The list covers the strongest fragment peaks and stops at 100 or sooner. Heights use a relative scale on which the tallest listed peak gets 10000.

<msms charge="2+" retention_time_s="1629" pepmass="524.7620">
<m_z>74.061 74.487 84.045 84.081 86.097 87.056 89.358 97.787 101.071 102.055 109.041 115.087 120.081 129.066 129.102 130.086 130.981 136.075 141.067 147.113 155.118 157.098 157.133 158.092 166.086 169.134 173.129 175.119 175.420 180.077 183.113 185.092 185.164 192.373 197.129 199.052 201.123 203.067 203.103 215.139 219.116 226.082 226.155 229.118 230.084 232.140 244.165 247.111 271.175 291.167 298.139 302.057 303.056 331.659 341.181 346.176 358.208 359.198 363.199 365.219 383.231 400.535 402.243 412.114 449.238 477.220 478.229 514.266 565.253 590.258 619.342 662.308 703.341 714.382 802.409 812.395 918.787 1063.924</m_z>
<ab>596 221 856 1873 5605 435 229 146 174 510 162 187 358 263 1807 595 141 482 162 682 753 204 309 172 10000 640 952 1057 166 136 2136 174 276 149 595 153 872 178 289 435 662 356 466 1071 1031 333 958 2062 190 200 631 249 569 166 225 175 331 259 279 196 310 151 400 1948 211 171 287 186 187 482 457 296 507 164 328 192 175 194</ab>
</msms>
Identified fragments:
imm E-H2O	84.045
imm K-NH3	84.081
imm L/I	86.097
imm N	87.056
imm E	102.055
y1-H2O	129.102
y1-NH3	130.086
y1	147.113
b2-CH4SO	183.113
a2	219.116
y2-H2O	226.155
y2	244.165
b2	247.111
y3-NH3	341.181
b3	346.176
y3	358.208
y5	590.258
y6	703.341
y7	802.409
Best match: VM[Oxidation]VICENPK, probability 99%
Modifications: oxidation on M2
Calculated mass: 1047.5093 Da
Intensity explained: 40%
Bond coverage: 6 of 8
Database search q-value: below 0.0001
Source protein: Large ribosomal subunit protein bL36 (rpmJ, A0A6H1NXP7)
Protein's organism: Priestia megaterium
Neutral mass: 1047.509 Da

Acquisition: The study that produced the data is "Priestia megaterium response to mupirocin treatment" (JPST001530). Biological source: Priestia megaterium NBRC 15308 = ATCC 14581. Experimental condition: strain: NBRC 15308 (ATCC 14581). The sample was digested using trypsin. Spectra from Q Exactive.